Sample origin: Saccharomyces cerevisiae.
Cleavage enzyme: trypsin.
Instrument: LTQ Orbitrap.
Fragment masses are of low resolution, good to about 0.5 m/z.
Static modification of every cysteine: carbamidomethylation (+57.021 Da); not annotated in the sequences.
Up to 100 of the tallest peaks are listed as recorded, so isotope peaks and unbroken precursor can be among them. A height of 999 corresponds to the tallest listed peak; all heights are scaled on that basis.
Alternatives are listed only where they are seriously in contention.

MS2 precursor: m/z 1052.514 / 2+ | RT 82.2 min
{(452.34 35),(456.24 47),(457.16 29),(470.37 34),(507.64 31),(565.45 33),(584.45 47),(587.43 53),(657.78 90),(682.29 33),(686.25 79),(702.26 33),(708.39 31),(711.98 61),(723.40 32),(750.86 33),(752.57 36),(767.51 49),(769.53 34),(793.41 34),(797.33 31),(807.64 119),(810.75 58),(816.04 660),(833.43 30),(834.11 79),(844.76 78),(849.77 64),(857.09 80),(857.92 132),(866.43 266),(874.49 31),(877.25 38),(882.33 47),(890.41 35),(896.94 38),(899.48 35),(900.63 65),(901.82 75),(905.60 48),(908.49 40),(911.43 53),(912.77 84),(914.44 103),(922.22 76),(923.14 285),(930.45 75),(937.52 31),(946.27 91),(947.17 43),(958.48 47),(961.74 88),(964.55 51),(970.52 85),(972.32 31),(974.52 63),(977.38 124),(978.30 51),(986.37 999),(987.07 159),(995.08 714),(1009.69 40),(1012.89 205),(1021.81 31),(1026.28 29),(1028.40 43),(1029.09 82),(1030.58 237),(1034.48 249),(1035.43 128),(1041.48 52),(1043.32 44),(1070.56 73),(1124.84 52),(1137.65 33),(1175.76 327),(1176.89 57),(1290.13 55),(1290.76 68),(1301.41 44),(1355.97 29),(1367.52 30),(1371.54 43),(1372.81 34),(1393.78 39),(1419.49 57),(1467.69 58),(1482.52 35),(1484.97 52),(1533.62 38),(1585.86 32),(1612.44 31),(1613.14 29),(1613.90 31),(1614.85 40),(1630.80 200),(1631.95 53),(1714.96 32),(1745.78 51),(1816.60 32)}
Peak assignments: y6 657.78, y8 900.63, y10 1175.76, y14 1630.80, y14++ 816.04, y15++ 866.43, y17++ 995.08, b16++ 923.14, y7-NH3 769.53, y15-NH3 1714.96, y15-H2O++ 857.92, y17-H2O++ 986.37, b7-NH3 797.33, b8-H2O 911.43, b14-NH3 1614.85, y10 isotope 1176.89
Plausible peptides:
* DQETPNEDFKNELANVIK, very strong, 98%
Modified residues: none
Elemental formula: C90H142N24O34
Theoretical neutral mass: 2103.0120 Da
Intensity explained: 45%
Cleavages seen: 7 of 17
Protein match: GRIP domain-containing protein RUD3 (RUD3, Q12234)
Neutral mass: 2103.013 Da
Order not shown by the fragments: Q2-E3, P5-D8, F9-K10, N11-E12, L13-V16, I17-K18